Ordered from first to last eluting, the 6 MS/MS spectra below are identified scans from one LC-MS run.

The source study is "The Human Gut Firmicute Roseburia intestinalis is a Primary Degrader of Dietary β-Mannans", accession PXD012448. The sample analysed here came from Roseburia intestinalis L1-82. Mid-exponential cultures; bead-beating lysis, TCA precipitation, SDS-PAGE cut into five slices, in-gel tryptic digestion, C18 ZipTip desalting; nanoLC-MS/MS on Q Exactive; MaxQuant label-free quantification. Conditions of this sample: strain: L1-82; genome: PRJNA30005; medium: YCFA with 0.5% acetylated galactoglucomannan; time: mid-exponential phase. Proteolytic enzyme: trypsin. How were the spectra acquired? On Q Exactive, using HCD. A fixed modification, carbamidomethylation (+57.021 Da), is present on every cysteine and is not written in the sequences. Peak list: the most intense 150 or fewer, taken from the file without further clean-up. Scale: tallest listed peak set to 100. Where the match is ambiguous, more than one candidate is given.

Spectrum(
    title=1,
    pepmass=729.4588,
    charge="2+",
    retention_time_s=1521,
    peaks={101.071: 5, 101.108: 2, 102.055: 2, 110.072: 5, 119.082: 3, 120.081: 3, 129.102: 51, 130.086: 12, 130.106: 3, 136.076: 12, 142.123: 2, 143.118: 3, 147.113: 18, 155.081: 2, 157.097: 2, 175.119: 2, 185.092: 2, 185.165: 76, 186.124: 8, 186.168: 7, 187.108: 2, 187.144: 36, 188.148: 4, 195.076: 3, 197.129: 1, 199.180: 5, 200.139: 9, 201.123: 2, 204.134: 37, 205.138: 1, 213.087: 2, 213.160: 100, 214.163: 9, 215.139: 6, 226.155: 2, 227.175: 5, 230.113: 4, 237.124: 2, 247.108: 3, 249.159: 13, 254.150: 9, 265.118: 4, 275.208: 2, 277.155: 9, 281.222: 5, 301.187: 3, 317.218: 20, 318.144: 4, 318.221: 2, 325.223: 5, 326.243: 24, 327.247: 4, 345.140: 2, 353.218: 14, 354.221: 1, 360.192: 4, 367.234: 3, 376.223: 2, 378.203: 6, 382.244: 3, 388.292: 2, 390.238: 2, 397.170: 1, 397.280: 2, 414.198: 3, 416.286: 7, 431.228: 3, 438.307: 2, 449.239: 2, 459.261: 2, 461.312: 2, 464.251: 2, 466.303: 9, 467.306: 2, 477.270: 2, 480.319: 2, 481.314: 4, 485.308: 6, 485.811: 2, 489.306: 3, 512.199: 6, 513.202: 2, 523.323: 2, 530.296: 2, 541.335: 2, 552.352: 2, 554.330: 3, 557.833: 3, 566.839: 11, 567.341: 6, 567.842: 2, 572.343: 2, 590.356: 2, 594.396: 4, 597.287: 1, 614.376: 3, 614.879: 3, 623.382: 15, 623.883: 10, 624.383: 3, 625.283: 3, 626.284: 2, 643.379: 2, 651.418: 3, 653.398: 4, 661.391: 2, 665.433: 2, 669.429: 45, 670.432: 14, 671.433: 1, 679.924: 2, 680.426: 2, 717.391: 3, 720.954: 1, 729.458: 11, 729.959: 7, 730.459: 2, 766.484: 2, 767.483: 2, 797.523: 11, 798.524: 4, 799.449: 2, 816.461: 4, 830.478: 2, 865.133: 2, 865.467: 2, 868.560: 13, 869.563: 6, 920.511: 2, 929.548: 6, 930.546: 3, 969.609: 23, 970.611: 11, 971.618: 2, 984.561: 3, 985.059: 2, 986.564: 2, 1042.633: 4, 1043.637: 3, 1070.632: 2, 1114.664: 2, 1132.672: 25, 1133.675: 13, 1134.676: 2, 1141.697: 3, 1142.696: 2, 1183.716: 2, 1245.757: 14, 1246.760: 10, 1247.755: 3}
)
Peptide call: VIIYTAKPGVVIGK
Confidence in the match: 0.99
Matched intensity: 80%
Order not shown by the fragments: P8-V10
Fragment matches: 101.11: imm(K) | 129.10: y1-H2O | 130.09: y1-NH3 | 130.11: y1-H2O M+1 | 136.08: imm(Y) | 147.11: y1 | 155.08: internal PG | 157.10: internal GV | 185.17: a2 | 186.12: y2-H2O | 186.17: a2 M+1 | 187.11: y2-NH3 | 199.18: internal II-CO | 200.14: internal AK | 204.13: y2 | 205.14: y2 M+1 | 213.16: b2 | 214.16: b2 M+1 | 226.16: internal KP | 227.18: internal II | 237.12: internal YT-CO | 247.11: internal YT-H2O | 249.16: internal IY-CO | 254.15: internal PGV | 265.12: internal YT | 277.16: internal IY | 301.19: internal TAK | 317.22: y3 | 318.22: y3 M+1 | 326.24: b3 | 327.25: b3 M+1 | 353.22: internal PGVV | 354.22: internal PGVV M+1 | 360.19: internal IYT-H2O | 378.20: internal IYT | 382.24: internal KPGV | 390.24: internal IIY | 416.29: y4 | 449.24: internal IYTA | 461.31: a4 | 464.25: internal YTAK | 466.30: internal PGVVI | 467.31: internal PGVVI M+1 | 485.31: y10++ | 485.81: y10++ M+1 | 489.31: b4 | 523.32: internal PGVVIG | 557.83: y11-H2O++ | 566.84: y11++ | 567.34: y11++ M+1 | 567.84: y11++ M+2 | 572.34: b5-H2O | 590.36: b5 | 614.38: y12-H2O++ | 614.88: y12-H2O++ M+1 | 623.38: y12++ | 623.88: y12++ M+1 | 624.38: y12++ M+2 | 643.38: b6-H2O | 661.39: b6 | 669.43: y7 | 670.43: y7 M+1 | 671.43: y7 M+2 | 679.92: y13++ | 680.43: y13++ M+1 | 729.46: p++ | 729.96: p++ M+1 | 730.46: p++ M+2 | 797.52: y8 | 798.52: y8 M+1 | 868.56: y9 | 869.56: y9 M+1 | 969.61: y10 | 970.61: y10 M+1 | 971.62: y10 M+2 | 1042.63: b10 | 1043.64: b10 M+1 | 1114.66: y11-H2O | 1132.67: y11 | 1133.68: y11 M+1 | 1134.68: y11 M+2 | 1141.70: b11 | 1142.70: b11 M+1 | 1245.76: y12 | 1246.76: y12 M+1 | 1247.76: y12 M+2

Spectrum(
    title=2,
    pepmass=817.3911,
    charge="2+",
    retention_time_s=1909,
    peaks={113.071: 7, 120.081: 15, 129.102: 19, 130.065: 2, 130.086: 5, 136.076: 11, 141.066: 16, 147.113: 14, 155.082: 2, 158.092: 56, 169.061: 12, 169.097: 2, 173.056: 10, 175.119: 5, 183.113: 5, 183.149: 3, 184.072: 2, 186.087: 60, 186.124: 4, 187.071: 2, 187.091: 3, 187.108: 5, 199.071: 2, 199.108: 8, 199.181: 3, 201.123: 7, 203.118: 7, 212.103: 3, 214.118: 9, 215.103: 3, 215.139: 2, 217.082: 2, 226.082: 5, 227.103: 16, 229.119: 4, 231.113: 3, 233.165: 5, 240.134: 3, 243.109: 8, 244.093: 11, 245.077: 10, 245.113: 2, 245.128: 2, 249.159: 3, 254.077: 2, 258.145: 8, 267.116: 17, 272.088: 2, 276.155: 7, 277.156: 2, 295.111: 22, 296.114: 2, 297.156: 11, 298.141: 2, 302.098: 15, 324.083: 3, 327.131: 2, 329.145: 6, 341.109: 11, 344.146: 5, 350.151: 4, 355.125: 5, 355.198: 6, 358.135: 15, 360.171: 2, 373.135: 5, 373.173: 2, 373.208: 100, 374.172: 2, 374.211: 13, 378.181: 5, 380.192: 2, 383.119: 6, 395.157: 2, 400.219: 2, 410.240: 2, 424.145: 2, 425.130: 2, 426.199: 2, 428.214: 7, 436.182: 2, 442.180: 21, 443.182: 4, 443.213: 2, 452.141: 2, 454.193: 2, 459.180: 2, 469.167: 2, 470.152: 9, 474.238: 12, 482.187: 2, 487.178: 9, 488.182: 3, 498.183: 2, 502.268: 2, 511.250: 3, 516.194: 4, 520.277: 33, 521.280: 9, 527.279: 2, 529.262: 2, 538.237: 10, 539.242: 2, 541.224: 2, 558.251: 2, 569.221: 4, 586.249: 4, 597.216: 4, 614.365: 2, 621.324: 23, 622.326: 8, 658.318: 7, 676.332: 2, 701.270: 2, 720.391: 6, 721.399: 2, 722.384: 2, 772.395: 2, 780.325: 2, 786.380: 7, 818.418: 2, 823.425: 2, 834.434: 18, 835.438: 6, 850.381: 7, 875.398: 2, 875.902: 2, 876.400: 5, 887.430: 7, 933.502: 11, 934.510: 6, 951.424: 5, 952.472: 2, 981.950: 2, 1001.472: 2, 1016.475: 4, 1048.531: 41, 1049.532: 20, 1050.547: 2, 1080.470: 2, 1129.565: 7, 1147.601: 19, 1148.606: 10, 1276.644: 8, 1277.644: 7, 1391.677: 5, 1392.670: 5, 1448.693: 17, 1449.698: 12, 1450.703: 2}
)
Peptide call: NAGDEVDVNVTFPEK
Confidence in the match: 0.99
Matched intensity: 71%
Order not shown by the fragments: N1-A2
Fragment matches: 120.08: imm(F) | 129.10: y1-H2O | 130.09: y1-NH3 | 147.11: y1 | 158.09: a2 | 169.06: b2-NH3 | 173.06: internal GD | 183.11: internal VT-H2O | 186.09: b2 | 186.12: internal VN-CO | 187.09: b2 M+1 | 187.11: internal VD-CO | 199.11: internal PE-CO | 201.12: internal VT | 214.12: internal VN | 215.10: internal VD | 217.08: internal DE-CO | 226.08: b3-NH3 | 227.10: internal PE | 229.12: internal EV | 243.11: b3 | 244.09: internal AGD | 245.08: internal DE | 245.13: internal FP | 258.15: y2-H2O | 276.16: y2 | 277.16: y2 M+1 | 302.10: internal GDE | 329.15: internal DVN | 341.11: b4-NH3 | 344.15: internal DEV | 355.20: y3-H2O | 358.14: b4 | 373.14: internal AGDE | 373.21: y3 | 374.17: internal FPE | 374.21: y3 M+1 | 428.21: internal VDVN | 443.21: internal EVDV | 459.18: a5 | 469.17: b5-H2O | 470.15: b5-NH3 | 487.18: b5 | 488.18: b5 M+1 | 502.27: y4-H2O | 520.28: y4 | 521.28: y4 M+1 | 558.25: a6 | 569.22: b6-NH3 | 586.25: b6 | 621.32: y5 | 622.33: y5 M+1 | 701.27: b7 | 720.39: y6 | 721.40: y6 M+1 | 834.43: y7 | 835.44: y7 M+1 | 933.50: y8 | 934.51: y8 M+1 | 1048.53: y9 | 1049.53: y9 M+1 | 1147.60: y10 | 1148.61: y10 M+1 | 1276.64: y11 | 1277.64: y11 M+1 | 1391.68: y12 | 1392.67: y12 M+1 | 1448.69: y13 | 1449.70: y13 M+1 | 1450.70: y13 M+2

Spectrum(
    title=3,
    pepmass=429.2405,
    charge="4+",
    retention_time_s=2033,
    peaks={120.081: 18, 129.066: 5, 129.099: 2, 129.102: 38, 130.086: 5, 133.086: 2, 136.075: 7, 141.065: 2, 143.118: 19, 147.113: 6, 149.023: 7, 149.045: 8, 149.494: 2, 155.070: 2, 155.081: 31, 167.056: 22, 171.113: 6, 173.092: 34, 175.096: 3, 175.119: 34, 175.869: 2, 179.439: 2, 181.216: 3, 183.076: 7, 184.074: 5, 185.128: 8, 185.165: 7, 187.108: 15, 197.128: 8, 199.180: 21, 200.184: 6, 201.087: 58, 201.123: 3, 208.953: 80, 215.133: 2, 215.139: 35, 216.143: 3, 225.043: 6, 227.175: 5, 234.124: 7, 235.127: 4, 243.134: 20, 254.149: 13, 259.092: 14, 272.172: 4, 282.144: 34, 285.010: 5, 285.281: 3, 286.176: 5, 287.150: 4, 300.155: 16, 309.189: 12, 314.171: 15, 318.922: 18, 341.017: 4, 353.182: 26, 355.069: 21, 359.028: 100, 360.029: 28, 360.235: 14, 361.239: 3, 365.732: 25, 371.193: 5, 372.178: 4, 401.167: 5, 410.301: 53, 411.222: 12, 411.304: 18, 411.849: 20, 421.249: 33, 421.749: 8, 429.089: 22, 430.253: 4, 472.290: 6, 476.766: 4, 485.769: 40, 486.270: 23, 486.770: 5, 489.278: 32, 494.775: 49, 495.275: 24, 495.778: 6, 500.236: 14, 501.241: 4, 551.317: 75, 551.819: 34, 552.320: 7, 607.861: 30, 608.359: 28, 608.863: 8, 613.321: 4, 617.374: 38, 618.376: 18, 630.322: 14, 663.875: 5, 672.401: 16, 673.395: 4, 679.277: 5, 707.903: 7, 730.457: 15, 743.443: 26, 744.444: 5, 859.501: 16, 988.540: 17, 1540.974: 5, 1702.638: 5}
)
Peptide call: EAVAEILEEIKEGKR
Confidence in the match: 0.99
Matched intensity: 56%
Order not shown by the fragments: E1-A2, G13-K14
Fragment matches: 143.12: internal AV-CO | 171.11: internal AV | 173.09: a2 | 175.12: y1 | 183.08: b2-H2O | 199.18: internal IL-CO | 200.18: internal IL-CO M+1 | 201.09: b2 | 215.14: internal EI-CO | 216.14: internal EI-CO M+1 | 227.18: internal IL | 243.13: internal EI | 259.09: internal EE | 282.14: b3-H2O | 300.16: b3 | 309.19: y5++ | 314.17: internal AEI | 353.18: b4-H2O | 360.24: y3 | 361.24: y3 M+1 | 365.73: y6++ | 371.19: b4 | 372.18: internal LEE | 421.25: y7-H2O++ | 421.75: y7-H2O++ M+1 | 485.77: y8-H2O++ | 486.27: y8-H2O++ M+1 | 486.77: y8-H2O++ M+2 | 489.28: y4 | 494.78: y8++ | 495.28: y8++ M+1 | 495.78: y8++ M+2 | 500.24: b5 | 501.24: b5 M+1 | 551.32: y9++ | 551.82: y9++ M+1 | 552.32: y9++ M+2 | 607.86: y10++ | 608.36: y10++ M+1 | 608.86: y10++ M+2 | 613.32: b6 | 617.37: y5 | 618.38: y5 M+1 | 707.90: y12++ | 730.46: y6 | 859.50: y7 | 988.54: y8

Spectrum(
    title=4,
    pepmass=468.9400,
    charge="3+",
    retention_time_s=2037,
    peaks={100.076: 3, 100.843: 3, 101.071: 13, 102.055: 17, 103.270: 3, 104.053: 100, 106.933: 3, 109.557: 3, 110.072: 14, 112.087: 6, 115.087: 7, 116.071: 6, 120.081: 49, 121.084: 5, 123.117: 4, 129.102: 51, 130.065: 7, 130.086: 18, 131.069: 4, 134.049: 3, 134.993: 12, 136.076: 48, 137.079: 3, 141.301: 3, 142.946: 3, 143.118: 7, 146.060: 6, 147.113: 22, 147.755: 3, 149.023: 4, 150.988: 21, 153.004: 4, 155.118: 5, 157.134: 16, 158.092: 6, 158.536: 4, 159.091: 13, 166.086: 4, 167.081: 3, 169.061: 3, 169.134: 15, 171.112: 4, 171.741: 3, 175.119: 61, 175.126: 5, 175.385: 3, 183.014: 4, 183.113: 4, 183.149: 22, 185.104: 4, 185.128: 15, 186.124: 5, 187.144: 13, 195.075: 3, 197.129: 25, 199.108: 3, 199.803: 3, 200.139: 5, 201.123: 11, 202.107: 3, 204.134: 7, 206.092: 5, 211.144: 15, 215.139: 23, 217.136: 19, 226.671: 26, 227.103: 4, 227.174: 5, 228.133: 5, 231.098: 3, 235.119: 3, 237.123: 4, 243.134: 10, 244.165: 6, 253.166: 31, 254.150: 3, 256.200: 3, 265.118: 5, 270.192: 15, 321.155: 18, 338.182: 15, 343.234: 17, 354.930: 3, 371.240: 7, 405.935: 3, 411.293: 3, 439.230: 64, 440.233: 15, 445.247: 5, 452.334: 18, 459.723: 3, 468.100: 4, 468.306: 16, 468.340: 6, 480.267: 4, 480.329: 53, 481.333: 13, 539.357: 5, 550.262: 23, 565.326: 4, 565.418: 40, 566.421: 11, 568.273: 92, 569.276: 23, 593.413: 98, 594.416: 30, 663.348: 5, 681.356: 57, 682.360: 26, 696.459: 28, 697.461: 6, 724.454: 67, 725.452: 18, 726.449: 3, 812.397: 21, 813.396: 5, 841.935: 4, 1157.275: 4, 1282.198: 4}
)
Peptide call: LRPILMLETYR
Confidence in the match: 0.99
Matched intensity: 64%
Order not shown by the fragments: L1-R2, P3-I4
Fragment matches: 102.06: imm(E) | 104.05: imm(M) | 112.09: imm(R-NH3) | 136.08: imm(Y) | 137.08: imm(Y) M+1 | 158.09: y1-NH3 | 175.12: y1 | 183.15: internal PI-CO | 211.14: internal PI | 215.14: internal LE-CO | 227.17: internal IL | 231.10: internal ET | 237.12: internal TY-CO | 243.13: internal LE | 253.17: b2-NH3 | 265.12: internal TY | 270.19: b2 | 321.16: y2-NH3 | 338.18: y2 | 439.23: y3 | 440.23: y3 M+1 | 452.33: a4 | 480.33: b4 | 481.33: b4 M+1 | 550.26: y4-H2O | 565.42: a5 | 566.42: a5 M+1 | 568.27: y4 | 569.28: y4 M+1 | 593.41: b5 | 594.42: b5 M+1 | 663.35: y5-H2O | 681.36: y5 | 682.36: y5 M+1 | 696.46: a6 | 697.46: a6 M+1 | 724.45: b6 | 725.45: b6 M+1 | 726.45: b6 M+2 | 812.40: y6 | 813.40: y6 M+1

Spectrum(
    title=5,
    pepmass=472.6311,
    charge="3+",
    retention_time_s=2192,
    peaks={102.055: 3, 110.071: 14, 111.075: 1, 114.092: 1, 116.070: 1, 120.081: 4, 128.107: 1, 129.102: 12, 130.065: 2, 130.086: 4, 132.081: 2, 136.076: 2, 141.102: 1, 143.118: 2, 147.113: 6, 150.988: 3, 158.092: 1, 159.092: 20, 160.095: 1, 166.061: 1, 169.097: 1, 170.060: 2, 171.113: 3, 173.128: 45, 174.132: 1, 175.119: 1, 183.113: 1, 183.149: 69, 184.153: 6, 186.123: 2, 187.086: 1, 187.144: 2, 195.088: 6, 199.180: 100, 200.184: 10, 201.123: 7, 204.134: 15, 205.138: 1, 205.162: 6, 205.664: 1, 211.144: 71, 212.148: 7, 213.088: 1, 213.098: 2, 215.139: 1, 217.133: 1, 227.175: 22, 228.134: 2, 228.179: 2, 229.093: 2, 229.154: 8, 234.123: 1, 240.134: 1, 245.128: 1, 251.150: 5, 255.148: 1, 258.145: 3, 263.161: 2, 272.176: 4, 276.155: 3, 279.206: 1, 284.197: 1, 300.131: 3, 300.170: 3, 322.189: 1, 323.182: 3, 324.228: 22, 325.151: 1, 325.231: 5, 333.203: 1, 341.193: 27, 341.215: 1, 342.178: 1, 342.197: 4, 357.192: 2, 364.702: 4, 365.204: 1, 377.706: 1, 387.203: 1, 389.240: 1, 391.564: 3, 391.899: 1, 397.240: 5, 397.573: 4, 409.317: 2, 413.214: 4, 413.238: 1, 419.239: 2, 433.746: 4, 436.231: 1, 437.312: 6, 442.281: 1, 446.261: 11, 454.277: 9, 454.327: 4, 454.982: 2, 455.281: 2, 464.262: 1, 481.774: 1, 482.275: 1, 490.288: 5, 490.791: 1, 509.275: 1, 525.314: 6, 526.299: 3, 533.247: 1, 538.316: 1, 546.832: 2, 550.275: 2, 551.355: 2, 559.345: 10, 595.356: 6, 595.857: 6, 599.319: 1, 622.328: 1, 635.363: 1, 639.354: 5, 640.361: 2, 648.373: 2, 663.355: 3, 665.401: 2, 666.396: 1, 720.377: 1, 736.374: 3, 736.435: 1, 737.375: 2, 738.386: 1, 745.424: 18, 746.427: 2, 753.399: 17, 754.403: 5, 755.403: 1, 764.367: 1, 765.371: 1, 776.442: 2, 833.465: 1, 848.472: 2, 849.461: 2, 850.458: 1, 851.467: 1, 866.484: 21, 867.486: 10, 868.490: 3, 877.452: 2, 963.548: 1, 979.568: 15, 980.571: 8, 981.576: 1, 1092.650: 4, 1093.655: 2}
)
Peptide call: LIPLIINNALHGK
Confidence in the match: 0.99
Matched intensity: 71%
Order not shown by the fragments: none
Fragment matches: 110.07: imm(H) | 111.08: imm(H) M+1 | 129.10: y1-H2O | 130.09: y1-NH3 | 147.11: y1 | 183.15: internal IP-CO | 184.15: internal IP-CO M+1 | 186.12: y2-H2O | 195.09: internal HG | 199.18: a2 | 200.18: a2 M+1 | 204.13: y2 | 205.14: y2 M+1 | 211.14: internal IP | 212.15: internal IP M+1 | 227.18: b2 | 228.13: internal IN | 228.18: b2 M+1 | 229.09: internal NN | 251.15: internal LH | 263.16: y5++ | 300.13: internal NNA | 322.19: internal ALH | 323.18: y3-H2O | 324.23: b3 | 325.23: b3 M+1 | 341.19: y3 | 342.18: internal INN | 342.20: y3 M+1 | 397.24: y11+++ | 397.57: y11+++ M+1 | 409.32: a4 | 413.21: internal INNA | 433.75: y8++ | 436.23: internal NALH | 437.31: b4 | 454.28: y4 | 455.28: y4 M+1 | 481.77: y9-NH3++ | 482.28: y9-NH3++ M+1 | 490.29: y9++ | 490.79: y9++ M+1 | 525.31: y5 | 538.32: y10-NH3++ | 546.83: y10++ | 551.36: internal PLIIN | 595.36: y11++ | 595.86: y11++ M+1 | 622.33: y6-NH3 | 639.35: y6 | 640.36: y6 M+1 | 665.40: internal PLIINN | 736.37: y7-NH3 | 737.38: y7-NH3 M+1 | 753.40: y7 | 754.40: y7 M+1 | 755.40: y7 M+2 | 849.46: y8-NH3 | 850.46: y8-NH3 M+1 | 866.48: y8 | 867.49: y8 M+1 | 868.49: y8 M+2 | 979.57: y9 | 980.57: y9 M+1 | 981.58: y9 M+2 | 1092.65: y10 | 1093.66: y10 M+1
Probable co-eluting peptide: SLWLGLEK, charge 2, m/z 473.28; its peaks: 201.12: b2 | 276.16: y2 | 387.20: b3 | 389.24: y3 | 446.26: y4 | 559.35: y5 | 745.42: y6

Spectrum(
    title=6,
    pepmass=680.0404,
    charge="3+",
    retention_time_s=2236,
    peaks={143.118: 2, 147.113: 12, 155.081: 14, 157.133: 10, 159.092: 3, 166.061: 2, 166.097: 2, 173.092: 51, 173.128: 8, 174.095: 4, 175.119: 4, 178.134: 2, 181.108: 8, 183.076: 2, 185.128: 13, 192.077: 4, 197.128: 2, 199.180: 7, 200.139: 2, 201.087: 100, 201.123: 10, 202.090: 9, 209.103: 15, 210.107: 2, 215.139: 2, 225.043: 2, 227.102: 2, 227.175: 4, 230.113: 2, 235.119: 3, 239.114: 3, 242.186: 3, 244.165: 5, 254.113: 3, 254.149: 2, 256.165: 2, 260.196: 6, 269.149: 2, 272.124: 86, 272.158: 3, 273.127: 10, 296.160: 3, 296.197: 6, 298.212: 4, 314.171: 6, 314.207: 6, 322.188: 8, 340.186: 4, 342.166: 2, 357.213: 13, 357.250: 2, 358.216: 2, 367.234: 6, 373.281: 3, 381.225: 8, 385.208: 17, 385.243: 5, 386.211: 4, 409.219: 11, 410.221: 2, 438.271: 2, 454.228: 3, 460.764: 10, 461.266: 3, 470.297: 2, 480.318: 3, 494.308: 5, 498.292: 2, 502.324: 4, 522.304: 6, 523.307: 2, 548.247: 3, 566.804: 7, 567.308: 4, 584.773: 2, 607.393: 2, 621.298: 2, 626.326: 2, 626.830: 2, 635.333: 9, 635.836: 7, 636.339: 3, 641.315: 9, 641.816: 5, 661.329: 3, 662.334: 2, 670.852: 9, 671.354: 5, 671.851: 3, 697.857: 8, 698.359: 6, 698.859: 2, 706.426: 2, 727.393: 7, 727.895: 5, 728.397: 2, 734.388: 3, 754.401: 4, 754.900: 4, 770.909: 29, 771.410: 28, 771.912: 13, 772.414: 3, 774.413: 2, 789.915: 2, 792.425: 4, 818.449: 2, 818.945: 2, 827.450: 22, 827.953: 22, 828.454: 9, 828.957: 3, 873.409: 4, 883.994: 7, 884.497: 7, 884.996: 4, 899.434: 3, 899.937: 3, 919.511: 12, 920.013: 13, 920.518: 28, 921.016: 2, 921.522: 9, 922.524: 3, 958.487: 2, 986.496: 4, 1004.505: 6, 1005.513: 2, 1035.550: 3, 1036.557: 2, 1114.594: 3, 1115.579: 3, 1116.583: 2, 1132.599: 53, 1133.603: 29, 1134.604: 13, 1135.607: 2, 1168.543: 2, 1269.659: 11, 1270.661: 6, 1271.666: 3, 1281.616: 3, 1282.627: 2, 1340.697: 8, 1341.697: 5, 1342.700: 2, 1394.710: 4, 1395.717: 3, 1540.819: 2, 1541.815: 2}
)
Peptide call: AEALISIAHPDFRDELIK
Confidence in the match: 0.99
Matched intensity: 81%
Order not shown by the fragments: A1-E2, F12-D14
Fragment matches: 147.11: y1 | 157.13: internal AL-CO | 173.09: a2 | 173.13: internal IS-CO | 174.10: a2 M+1 | 181.11: internal AH-CO | 183.08: b2-H2O | 185.13: internal AL | 199.18: internal LI-CO | 201.09: b2 | 201.12: internal IS | 202.09: b2 M+1 | 209.10: internal AH | 210.11: internal AH M+1 | 227.18: internal LI | 235.12: internal HP | 242.19: y2-H2O | 254.11: b3-H2O | 260.20: y2 | 272.12: b3 | 273.13: b3 M+1 | 296.16: internal EAL-H2O | 296.20: internal LIS-H2O | 298.21: internal ALI | 314.17: internal EAL | 314.21: internal LIS | 322.19: internal IAH | 357.21: a4 | 358.22: a4 M+1 | 373.28: y3 | 385.21: b4 | 385.24: internal ALIS | 386.21: b4 M+1 | 409.22: internal SIAH | 410.22: internal SIAH M+1 | 460.76: y7++ | 461.27: y7++ M+1 | 470.30: a5 | 498.29: b5 | 502.32: y4 | 548.25: internal FRDE | 566.80: y9++ | 567.31: y9++ M+1 | 626.33: y10-H2O++ | 626.83: y10-H2O++ M+1 | 635.33: y10++ | 635.84: y10++ M+1 | 636.34: y10++ M+2 | 670.85: y11++ | 671.35: y11++ M+1 | 671.85: y11++ M+2 | 727.39: y12++ | 727.90: y12++ M+1 | 728.40: y12++ M+2 | 770.91: y13++ | 771.41: y13++ M+1 | 771.91: y13++ M+2 | 772.41: y13++ M+3 | 818.45: y14-H2O++ | 818.95: y14-NH3++ | 827.45: y14++ | 827.95: y14++ M+1 | 828.45: y14++ M+2 | 828.96: y14++ M+3 | 883.99: y15++ | 884.50: y15++ M+1 | 885.00: y15++ M+2 | 919.51: y16++ | 920.01: y16++ M+1 | 920.52: y7 | 921.52: y7 M+1 | 922.52: y7 M+2 | 1035.55: y8 | 1036.56: y8 M+1 | 1114.59: y9-H2O | 1115.58: y9-NH3 | 1116.58: y9-NH3 M+1 | 1132.60: y9 | 1133.60: y9 M+1 | 1134.60: y9 M+2 | 1135.61: y9 M+3 | 1269.66: y10 | 1270.66: y10 M+1 | 1271.67: y10 M+2 | 1340.70: y11 | 1341.70: y11 M+1 | 1342.70: y11 M+2 | 1540.82: y13 | 1541.82: y13 M+1